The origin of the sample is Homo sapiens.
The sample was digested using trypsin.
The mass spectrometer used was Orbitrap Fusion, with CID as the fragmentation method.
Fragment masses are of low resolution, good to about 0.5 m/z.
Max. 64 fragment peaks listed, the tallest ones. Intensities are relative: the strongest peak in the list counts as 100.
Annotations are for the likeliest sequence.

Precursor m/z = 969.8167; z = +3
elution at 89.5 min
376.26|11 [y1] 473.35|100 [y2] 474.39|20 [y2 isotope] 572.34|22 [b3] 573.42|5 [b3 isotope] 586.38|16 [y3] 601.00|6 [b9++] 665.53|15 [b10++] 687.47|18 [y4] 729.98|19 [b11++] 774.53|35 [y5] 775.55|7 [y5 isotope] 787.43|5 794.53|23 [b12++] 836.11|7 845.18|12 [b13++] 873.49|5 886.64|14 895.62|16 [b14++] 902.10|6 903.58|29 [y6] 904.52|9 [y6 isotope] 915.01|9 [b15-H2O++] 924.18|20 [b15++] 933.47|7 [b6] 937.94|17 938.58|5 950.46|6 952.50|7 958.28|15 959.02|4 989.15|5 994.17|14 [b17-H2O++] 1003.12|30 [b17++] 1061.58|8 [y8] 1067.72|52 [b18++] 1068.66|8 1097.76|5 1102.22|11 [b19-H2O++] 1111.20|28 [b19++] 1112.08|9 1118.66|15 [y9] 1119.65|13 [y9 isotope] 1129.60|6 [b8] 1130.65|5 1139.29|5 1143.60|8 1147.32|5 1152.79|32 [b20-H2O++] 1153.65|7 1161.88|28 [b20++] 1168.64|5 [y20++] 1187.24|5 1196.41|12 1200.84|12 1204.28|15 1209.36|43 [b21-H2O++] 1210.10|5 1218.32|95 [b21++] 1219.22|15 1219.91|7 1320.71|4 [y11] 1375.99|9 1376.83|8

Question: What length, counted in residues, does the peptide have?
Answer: Number of residues: 23.

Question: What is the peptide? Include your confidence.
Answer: [+229.1629]-RADNC[+57.0215]SPVAEEETTGSAESTLPK[+229.1629] (99%)

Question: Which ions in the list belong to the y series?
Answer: y1, y2, y3, y4, y5, y6, y8, y9, y11 and y20.

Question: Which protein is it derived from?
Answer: Protein TANC1 (TANC1, Q9C0D5), residues 265 to 287.

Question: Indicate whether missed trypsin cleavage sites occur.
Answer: Yes, 1; the enzyme did not cut after R1.

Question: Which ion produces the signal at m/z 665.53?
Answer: m/z 665.53, ion b10++, the first 10 residues (RADNCSPVAE), charge 2+.